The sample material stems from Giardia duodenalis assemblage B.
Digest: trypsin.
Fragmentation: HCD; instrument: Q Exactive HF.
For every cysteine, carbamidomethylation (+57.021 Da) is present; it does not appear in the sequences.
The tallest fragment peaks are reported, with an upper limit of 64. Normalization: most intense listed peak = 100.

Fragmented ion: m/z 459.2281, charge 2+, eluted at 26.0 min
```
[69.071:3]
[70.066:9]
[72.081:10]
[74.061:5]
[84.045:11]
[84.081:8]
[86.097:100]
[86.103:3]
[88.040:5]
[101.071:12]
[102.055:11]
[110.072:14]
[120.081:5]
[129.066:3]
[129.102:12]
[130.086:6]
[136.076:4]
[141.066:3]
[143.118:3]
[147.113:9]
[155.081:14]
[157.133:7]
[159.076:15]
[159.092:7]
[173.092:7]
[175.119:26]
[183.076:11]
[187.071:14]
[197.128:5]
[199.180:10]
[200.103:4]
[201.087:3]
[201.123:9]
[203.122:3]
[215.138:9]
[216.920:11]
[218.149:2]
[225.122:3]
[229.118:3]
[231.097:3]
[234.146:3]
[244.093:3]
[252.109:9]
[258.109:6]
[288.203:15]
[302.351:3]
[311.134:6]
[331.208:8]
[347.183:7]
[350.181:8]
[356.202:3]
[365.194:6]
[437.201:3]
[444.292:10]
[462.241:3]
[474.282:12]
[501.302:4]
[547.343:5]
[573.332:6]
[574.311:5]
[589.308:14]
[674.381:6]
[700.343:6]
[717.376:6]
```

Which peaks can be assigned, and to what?
175.119 (y1+), 288.203 (y2+), 474.282 (y3+), 589.308 (y4+), 201.087 (b2+), 700.343 (y5-NH3+), 350.181 (y5-H2O++), 183.076 (b2-H2O+), 311.134 (b3-H2O+), 102.055 (a1+), 173.092 (a2+), 200.103 (int AQ), 244.093 (int QD), 84.045 (Imm-E-H2O), 86.097 (Imm-L/I), 88.040 (Imm-D), 101.071 (Imm-Q), 159.092 (Imm-W)

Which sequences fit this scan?
EAQDWLR - 99%